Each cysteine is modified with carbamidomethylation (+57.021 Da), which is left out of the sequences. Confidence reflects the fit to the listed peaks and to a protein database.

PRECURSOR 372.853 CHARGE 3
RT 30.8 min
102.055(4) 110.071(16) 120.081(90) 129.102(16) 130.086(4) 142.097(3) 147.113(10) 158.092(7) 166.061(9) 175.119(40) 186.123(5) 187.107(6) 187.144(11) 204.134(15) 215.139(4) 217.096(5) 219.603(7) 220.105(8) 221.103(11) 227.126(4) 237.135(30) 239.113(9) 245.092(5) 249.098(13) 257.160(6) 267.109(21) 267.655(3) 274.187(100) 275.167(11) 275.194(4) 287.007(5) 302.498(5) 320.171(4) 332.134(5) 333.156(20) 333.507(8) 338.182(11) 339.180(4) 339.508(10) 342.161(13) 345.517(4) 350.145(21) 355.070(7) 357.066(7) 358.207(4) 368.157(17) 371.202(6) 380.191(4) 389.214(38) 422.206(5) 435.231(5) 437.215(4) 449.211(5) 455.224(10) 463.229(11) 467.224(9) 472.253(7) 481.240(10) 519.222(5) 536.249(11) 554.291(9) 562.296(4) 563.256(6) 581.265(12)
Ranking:
  VHTENFDVR (confidence 99%)
Share of listed intensity explained: 57%; Bond coverage: 7 of 8
Ion assignments: imm E = 102.055; imm H = 110.071; imm F = 120.081; y1-NH3 = 158.092; y1 = 175.119; internal HT-H2O = 221.103; b2 = 237.135; internal HT = 239.113; y2-NH3 = 257.160; y2 = 274.187; b3-H2O = 320.171; b3 = 338.182; internal HTE-H2O = 350.145; internal HTE = 368.157; y3-H2O = 371.202; y3 = 389.214; b4-H2O = 449.211; b4 = 467.224; b5-H2O = 563.256; b5 = 581.265

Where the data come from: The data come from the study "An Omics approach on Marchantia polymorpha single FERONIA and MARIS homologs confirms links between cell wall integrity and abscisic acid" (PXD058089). The biological source of the sample is Marchantia polymorpha. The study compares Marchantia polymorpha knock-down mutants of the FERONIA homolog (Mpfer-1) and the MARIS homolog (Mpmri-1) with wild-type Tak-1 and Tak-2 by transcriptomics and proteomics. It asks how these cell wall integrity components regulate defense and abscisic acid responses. Sample details: run type: fraction series; material: thallus with rhizoids; pooled conditions: Tak-1, Tak-2, Mpfer-1, Mpmri-1; extract: strong cation exchange fractionation; fraction: SCX fraction 8. The digest was prepared with trypsin. Run on Q Exactive Plus, fragmented with HCD.